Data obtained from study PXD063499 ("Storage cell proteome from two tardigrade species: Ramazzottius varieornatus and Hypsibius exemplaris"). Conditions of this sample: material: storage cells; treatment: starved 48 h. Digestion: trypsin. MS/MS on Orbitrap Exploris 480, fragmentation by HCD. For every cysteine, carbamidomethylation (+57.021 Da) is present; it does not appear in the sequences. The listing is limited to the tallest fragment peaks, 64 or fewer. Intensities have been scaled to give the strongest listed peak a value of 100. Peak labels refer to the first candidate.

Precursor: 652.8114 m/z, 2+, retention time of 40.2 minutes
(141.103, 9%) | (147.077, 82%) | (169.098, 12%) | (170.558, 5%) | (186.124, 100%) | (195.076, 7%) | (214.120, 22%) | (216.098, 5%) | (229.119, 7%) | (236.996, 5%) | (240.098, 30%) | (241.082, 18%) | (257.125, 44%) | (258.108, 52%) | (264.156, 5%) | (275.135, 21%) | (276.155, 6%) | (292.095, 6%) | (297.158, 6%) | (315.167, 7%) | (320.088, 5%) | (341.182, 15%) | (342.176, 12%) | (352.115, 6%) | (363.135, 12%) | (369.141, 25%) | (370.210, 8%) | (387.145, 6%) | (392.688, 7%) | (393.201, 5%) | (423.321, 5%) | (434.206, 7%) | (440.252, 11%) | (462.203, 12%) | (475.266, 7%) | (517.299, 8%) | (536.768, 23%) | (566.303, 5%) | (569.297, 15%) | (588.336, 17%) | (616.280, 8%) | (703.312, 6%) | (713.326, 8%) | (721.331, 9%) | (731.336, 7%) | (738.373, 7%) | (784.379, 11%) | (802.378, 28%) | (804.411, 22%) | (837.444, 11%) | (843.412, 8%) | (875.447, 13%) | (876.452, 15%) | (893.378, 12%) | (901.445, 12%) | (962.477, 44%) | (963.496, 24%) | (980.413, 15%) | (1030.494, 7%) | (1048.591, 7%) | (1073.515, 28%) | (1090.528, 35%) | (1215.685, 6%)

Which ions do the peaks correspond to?
147.077 y1
275.135 y2
315.167 b4
462.203 b5
731.336 b8
802.378 b9
901.445 b10
1030.494 b11
257.125 y2-18
258.108 y2-17
297.158 b4-18
713.326 b8-18
837.444 b10-64
434.206 a5
216.098 int(ASG)
292.095 int(SGM(+15.99))
341.182 int(PATA)
363.135 int(ASGM(+15.99))
440.252 int(PATAV)
569.297 int(PATAVE)

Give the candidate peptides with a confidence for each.
VASGM(+15.99)PATAVEQQ
Probability correct: 99%

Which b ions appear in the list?
b4, b5, b8, b9, b10 and b11.

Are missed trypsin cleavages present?
No site was missed.